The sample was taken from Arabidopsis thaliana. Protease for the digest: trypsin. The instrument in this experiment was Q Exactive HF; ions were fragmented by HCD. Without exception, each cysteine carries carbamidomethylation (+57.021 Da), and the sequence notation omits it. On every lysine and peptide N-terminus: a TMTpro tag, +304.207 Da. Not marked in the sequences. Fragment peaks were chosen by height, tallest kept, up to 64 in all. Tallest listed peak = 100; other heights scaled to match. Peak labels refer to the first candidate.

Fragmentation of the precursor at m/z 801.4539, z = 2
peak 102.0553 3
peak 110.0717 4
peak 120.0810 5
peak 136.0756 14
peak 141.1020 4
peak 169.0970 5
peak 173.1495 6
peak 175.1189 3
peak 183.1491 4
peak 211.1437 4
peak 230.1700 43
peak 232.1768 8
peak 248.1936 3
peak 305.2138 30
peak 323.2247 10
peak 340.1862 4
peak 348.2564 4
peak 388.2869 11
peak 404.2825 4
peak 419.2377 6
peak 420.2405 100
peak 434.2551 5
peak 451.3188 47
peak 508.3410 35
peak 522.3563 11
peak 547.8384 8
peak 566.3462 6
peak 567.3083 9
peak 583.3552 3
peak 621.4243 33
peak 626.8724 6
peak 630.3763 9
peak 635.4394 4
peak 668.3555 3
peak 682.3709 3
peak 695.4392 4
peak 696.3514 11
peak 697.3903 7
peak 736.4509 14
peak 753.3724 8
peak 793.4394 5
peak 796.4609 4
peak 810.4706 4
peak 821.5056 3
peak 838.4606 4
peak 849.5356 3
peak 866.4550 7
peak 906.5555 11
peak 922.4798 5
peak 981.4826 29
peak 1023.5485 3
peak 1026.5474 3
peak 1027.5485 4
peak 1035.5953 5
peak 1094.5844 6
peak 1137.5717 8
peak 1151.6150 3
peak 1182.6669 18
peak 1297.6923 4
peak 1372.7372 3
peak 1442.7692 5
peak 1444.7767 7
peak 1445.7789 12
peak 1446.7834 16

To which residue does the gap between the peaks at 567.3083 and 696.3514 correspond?
Subtraction gives 129.0431, which matches the residue mass of glutamate (E) (129.0426).

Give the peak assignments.
451.3188: y(1) +K
508.3410: y(2) +G
621.4243: y(3) +L
736.4509: y(4) +D
849.5356: y(5) +L
906.5555: y(6) +G
1035.5953: y(7) +E
1182.6669: y(8) +F
420.2405: b(1) +N[Deamidated]
567.3083: b(2) +F
696.3514: b(3) +E
753.3724: b(4) +G
866.4550: b(5) +L
981.4826: b(6) +D
668.3555: a(3)
838.4606: a(5)
102.0553: imm E
120.0810: imm F
305.2138: whole tag

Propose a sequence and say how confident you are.
- N[Deamidated]FEGLDLGK	0.99

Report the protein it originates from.
Glycolate oxidase 1 (GLO1, Q9LRR9), residues 182 to 190; it is shared, with other genes numbering 12.

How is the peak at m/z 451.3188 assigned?
The signal at m/z 451.3188 corresponds to y(1), namely the last residue (K), charge 1+.

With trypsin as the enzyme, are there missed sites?
Count: 0.

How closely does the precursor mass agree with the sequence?
We calculate m/z 801.4552, so the error is -1.6 ppm.